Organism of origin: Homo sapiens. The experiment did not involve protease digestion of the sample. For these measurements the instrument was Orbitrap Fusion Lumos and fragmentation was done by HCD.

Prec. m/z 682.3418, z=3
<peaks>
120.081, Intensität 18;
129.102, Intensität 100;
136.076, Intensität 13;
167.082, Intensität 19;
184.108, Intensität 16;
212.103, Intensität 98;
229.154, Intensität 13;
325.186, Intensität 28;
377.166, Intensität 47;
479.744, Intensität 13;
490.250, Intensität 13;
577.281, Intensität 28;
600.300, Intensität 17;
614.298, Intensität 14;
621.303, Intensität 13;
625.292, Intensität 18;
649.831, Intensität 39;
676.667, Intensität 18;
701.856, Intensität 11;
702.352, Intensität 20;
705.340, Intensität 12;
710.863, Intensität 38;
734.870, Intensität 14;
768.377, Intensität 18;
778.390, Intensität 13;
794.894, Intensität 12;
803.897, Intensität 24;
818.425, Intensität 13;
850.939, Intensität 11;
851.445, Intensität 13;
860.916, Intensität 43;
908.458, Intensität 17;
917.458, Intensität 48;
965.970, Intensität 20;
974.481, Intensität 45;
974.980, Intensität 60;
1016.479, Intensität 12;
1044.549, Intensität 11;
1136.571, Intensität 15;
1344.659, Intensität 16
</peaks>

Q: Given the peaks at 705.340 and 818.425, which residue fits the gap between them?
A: The separation is 113.085, consistent with leucine or isoleucine (L/I) at residue mass 113.084.

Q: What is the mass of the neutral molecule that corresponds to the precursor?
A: In daltons, 2044.004, from (m/z − 1.00728) × 3.

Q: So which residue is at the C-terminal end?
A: Aspartate, written D.

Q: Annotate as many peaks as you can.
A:
377.17,y3 +KDD
490.25,y4 +L
577.28,y5 +S
705.34,y6 +Q
818.43,y7 +I
710.86,y12²⁺
768.38,y13²⁺ +D
803.90,y14²⁺ +A
860.92,y15²⁺ +N
917.46,y16²⁺ +L
974.48,y17²⁺ +N
212.10,b2 +PN
325.19,b3 +L
625.29,b6 +NAD
614.30,b11²⁺
734.87,b13²⁺ +IQ
778.39,b14²⁺ +S
701.86,y12-H2O²⁺
702.35,y12-NH3²⁺
794.89,y14-H2O²⁺
908.46,y16-H2O²⁺
965.97,y17-NH3²⁺
184.11,a2
676.67,precursor-NH3³⁺
120.08,Imm-F
974.98,y17²⁺ M+1

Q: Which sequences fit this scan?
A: PNLNADQRNGFIQSLKDD
Probability: 0.99